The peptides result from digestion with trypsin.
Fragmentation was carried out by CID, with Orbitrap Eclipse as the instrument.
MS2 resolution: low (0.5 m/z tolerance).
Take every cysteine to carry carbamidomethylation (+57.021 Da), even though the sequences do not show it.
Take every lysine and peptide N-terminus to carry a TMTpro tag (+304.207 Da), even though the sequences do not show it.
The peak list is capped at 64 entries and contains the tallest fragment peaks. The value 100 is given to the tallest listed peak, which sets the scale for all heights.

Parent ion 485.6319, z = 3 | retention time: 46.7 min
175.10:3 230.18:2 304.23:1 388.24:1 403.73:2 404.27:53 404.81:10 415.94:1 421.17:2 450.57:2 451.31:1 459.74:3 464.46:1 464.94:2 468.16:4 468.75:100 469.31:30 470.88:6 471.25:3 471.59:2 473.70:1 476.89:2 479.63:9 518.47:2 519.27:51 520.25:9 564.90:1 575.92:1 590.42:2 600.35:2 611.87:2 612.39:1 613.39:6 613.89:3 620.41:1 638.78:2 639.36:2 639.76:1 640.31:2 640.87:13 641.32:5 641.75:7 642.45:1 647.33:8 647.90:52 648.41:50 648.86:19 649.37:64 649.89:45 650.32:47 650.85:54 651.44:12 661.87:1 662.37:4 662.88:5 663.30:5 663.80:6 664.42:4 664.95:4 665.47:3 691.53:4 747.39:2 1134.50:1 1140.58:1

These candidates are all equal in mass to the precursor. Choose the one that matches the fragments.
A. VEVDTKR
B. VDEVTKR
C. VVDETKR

VDEVTKR, candidate B. Matching the b and y ions to the spectrum gives 5 for A, 8 for B and 6 for C.

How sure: 0.99
Fragment matches:
| m/z | ion |
|---|---|
| 175.10 | y1 |
| 404.27 | b1 or y4++ |
| 459.74 | y5-H2O++ |
| 468.75 | y5++ |
| 479.63 | precursor-H2O+++ |
| 519.27 | b2 |
| 520.25 | b2 iso1 |
| 640.87 | b6++ |
| 648.41 | b3 |
| 691.53 | y3-NH3 |